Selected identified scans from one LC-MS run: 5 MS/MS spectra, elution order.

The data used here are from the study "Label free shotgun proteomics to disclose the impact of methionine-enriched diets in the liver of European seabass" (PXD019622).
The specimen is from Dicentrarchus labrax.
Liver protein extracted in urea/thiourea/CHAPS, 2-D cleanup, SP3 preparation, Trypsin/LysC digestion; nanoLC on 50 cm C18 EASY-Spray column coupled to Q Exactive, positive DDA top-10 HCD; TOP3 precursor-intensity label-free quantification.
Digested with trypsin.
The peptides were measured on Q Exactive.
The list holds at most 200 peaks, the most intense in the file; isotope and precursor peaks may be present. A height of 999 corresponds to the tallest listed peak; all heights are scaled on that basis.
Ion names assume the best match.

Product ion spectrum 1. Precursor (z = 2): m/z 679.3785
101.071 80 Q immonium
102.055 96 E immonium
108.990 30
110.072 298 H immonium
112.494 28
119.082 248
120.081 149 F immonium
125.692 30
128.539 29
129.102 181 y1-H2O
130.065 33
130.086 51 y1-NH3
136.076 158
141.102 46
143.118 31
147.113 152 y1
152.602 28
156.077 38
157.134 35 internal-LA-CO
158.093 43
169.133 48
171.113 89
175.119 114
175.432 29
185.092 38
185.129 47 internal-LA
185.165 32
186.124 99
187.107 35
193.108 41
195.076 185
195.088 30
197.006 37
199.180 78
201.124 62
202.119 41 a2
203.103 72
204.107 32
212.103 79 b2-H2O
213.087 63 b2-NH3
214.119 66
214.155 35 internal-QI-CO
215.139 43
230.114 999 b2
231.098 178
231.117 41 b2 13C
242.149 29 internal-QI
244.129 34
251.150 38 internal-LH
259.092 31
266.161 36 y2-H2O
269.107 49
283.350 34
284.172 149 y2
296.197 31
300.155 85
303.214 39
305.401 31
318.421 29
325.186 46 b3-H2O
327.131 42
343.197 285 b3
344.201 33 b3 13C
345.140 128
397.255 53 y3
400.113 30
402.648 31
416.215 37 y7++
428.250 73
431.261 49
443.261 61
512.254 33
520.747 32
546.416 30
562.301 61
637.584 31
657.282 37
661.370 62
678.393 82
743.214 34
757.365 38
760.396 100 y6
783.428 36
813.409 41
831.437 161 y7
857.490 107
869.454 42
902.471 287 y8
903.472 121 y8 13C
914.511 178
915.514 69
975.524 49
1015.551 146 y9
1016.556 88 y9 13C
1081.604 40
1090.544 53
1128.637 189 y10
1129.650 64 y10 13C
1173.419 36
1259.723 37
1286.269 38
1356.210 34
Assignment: TQILAASFELHK
Posterior probability: 99%
Chemical formula: C62H100N16O18
Matched intensity: 51%
Bonds covered: 8 of 11

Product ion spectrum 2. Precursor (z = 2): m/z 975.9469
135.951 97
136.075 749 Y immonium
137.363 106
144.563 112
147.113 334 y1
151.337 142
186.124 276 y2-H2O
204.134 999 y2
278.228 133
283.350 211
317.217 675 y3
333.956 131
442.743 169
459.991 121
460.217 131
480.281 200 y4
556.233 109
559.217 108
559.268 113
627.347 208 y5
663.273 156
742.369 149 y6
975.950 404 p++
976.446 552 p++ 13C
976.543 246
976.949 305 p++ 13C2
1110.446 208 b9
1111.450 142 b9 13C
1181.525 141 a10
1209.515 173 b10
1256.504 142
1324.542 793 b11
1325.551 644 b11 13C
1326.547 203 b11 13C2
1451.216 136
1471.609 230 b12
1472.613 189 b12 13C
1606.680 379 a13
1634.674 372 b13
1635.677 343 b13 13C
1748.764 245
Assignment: VEGC(cam)YTRDEVDFYLGK
Posterior probability: 90%
Chemical formula: C86H127N21O29S
Matched intensity: 77%
Bonds covered: 7 of 15
Protein: Large ribosomal subunit protein eL33 (A0A8C4F476)

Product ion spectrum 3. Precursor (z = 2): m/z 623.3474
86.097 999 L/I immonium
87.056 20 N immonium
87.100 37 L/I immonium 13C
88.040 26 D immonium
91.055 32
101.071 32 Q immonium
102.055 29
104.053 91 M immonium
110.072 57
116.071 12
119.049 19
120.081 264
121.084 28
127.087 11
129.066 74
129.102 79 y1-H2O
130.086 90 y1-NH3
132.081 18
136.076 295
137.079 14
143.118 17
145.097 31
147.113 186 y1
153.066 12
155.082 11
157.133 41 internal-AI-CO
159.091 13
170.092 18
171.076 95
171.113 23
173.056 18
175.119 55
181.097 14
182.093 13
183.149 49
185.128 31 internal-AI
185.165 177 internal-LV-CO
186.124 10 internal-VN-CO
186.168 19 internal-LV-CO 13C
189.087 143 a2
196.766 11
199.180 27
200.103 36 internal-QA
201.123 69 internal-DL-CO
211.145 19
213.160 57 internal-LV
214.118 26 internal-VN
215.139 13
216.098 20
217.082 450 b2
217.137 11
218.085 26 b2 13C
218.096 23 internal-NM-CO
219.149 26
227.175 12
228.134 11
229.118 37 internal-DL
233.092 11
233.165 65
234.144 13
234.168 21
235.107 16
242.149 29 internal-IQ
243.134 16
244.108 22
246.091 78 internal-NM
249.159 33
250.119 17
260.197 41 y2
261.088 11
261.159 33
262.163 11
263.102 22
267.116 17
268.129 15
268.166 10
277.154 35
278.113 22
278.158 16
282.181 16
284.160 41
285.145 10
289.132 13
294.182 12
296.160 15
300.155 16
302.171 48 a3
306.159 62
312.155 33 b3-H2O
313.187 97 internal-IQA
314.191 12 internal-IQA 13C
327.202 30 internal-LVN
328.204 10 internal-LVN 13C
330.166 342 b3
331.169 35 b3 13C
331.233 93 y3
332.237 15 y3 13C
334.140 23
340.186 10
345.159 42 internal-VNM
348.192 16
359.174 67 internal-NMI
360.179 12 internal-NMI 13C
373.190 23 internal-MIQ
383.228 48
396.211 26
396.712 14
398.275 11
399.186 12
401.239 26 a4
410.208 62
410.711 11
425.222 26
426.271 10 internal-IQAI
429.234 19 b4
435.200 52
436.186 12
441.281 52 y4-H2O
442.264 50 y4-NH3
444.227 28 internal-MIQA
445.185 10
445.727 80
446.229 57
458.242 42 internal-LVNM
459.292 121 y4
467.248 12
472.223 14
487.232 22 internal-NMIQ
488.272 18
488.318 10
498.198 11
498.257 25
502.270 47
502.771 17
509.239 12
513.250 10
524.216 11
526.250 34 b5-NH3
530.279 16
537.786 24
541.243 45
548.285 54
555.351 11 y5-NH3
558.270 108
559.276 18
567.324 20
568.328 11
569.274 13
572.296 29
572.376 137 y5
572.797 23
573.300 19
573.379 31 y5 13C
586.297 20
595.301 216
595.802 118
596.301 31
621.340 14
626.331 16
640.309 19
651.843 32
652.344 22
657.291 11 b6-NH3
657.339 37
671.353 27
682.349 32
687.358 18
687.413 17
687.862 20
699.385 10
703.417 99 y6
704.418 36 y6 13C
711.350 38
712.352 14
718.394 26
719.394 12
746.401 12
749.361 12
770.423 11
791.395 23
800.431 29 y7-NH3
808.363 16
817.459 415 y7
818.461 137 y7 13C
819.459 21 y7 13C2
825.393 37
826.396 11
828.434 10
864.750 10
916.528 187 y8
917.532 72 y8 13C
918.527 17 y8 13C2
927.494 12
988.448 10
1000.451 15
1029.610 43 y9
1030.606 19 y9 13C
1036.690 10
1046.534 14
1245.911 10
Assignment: TDLVNMIQAIK
Posterior probability: 99%
Chemical formula: C54H96N14O17S
Matched intensity: 58%
Bonds covered: 9 of 10
Protein: Acid ceramidase (asah1b, A0A8C4IGN0)
Likely also present: VRVPDDHAIADLAMYNYIEMR (4+, m/z 623.81): y1 = 175.119; y2 = 306.159; y3 = 435.200; y4 = 548.285; b5 = 567.324; b6 = 682.349; y5 = 711.350; y6 = 825.393; y7 = 988.448

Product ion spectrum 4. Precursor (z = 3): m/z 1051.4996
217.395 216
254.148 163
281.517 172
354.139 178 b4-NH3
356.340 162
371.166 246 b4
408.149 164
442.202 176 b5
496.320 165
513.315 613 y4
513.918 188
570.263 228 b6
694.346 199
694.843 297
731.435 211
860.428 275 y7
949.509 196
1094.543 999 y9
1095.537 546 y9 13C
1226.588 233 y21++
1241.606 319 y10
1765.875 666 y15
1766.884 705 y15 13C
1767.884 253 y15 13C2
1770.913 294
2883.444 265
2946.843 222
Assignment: AGNQAQMDITLDEGPLEQFPHSMEPQLR
Posterior probability: 90%
Chemical formula: C134H210N38O46S2
Matched intensity: 65%
Bonds covered: 9 of 27
Protein: Ribosome assembly factor mrt4 (mrto4, A0A8C4E3J1)

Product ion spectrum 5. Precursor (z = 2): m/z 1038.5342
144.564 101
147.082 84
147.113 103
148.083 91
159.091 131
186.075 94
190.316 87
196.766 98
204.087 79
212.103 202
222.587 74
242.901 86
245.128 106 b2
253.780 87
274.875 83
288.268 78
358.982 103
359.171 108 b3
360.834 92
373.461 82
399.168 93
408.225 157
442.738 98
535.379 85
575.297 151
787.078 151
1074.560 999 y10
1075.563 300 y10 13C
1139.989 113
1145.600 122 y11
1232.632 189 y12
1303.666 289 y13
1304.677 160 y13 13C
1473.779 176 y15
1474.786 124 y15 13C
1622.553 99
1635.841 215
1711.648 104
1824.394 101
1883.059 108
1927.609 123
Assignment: FPNPFGLASAPPTTSTAMIR
Posterior probability: 90%
Chemical formula: C94H146N24O27S
Matched intensity: 43%
Bonds covered: 7 of 19
Protein: Dihydropyrimidine dehydrogenase [NADP(+)] (dpydb, A0A8C4DAH5)